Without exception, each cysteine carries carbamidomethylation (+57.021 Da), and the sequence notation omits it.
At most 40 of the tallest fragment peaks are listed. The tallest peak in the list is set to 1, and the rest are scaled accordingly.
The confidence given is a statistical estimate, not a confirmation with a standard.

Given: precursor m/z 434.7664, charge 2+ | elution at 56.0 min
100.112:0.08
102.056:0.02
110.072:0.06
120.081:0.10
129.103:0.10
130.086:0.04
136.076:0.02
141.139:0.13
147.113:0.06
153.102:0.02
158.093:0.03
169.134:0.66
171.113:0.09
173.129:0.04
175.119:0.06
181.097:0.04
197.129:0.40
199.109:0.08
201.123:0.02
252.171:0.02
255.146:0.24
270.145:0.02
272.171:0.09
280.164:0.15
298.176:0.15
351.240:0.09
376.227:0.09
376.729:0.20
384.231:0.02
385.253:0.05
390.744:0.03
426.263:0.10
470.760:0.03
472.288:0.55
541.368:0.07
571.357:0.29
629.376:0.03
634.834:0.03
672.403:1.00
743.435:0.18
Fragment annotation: [(147.113, "y1 +K"), (571.357, "y6"), (201.123, "b2 +VT"), (298.176, "b3 +P"), (129.103, "y1-H2O"), (130.086, "y1-NH3"), (376.227, "y8-H2O(2+)"), (280.164, "b3-H2O"), (173.129, "a2")]
Call: VTPGAAKPK
Confidence: medium, 80%
Observed mass: 867.518 Da

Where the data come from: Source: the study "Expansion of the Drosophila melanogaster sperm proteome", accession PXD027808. The sample originates from Drosophila melanogaster. Conditions of this sample: strain: w1118; material: sperm from seminal vesicles; time: 7 days old; medium: cornmeal medium. The peptides come from proteins digested with trypsin. Mass spectrometer used: Q Exactive.